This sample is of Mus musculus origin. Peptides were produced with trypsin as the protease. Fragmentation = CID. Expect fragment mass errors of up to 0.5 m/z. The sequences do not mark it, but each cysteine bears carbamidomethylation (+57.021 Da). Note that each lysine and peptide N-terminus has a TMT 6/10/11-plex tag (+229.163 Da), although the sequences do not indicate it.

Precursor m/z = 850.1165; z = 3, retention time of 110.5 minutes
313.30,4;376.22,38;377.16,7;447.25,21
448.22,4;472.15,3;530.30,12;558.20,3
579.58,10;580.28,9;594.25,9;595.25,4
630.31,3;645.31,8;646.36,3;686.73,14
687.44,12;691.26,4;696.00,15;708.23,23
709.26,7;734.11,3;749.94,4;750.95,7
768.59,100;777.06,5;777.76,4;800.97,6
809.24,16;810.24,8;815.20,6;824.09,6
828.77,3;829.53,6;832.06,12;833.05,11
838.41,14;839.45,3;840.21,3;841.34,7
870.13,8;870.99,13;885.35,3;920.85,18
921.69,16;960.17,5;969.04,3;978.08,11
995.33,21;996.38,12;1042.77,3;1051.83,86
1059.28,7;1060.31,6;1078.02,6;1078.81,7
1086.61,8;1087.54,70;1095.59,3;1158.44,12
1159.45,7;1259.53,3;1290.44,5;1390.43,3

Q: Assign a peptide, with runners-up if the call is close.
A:
1. NDVMLSAVVMTYWTNFAK (99%)

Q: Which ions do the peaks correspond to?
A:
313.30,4 ?;376.22,38 y1;377.16,7 y1 M+1;447.25,21 y2
448.22,4 y2 M+1;472.15,3 ?;530.30,12 ?;558.20,3 b3
579.58,10 b9 2+ or y7 2+;580.28,9 ?;594.25,9 y3;595.25,4 y3 M+1
630.31,3 y8 2+;645.31,8 b10 2+;646.36,3 ?;686.73,14 b11-H2O 2+ or y9-H2O 2+
687.44,12 ?;691.26,4 y4-NH3;696.00,15 y9 2+ or b11 2+;708.23,23 y4
709.26,7 y4 M+1;734.11,3 ?;749.94,4 ?;750.95,7 ?
768.59,100 b12-H2O 2+;777.06,5 ?;777.76,4 ?;800.97,6 ?
809.24,16 y5;810.24,8 y5 M+1;815.20,6 ?;824.09,6 ?
828.77,3 ?;829.53,6 ?;832.06,12 ?;833.05,11 ?
838.41,14 ?;839.45,3 ?;840.21,3 ?;841.34,7 ?
870.13,8 ?;870.99,13 ?;885.35,3 ?;920.85,18 b14 2+
921.69,16 ?;960.17,5 ?;969.04,3 ?;978.08,11 b15 2+
995.33,21 y6;996.38,12 y6 M+1;1042.77,3 ?;1051.83,86 b16 2+
1059.28,7 b8;1060.31,6 b8 M+1;1078.02,6 ?;1078.81,7 ?
1086.61,8 ?;1087.54,70 ?;1095.59,3 ?;1158.44,12 y7 or b9
1159.45,7 ?;1259.53,3 y8;1290.44,5 ?;1390.43,3 ?

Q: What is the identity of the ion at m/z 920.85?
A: The m/z 920.85 peak is b14 2+, meaning the first 14 residues (NDVMLSAVVMTYWT), charge 2+.

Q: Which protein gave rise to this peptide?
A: Neuroligin-1 (Nlgn1, Q99K10), residues 551 to 568 (shared; other genes: 5).

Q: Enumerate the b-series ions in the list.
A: b3, b8, b10, b14, b15 and b16.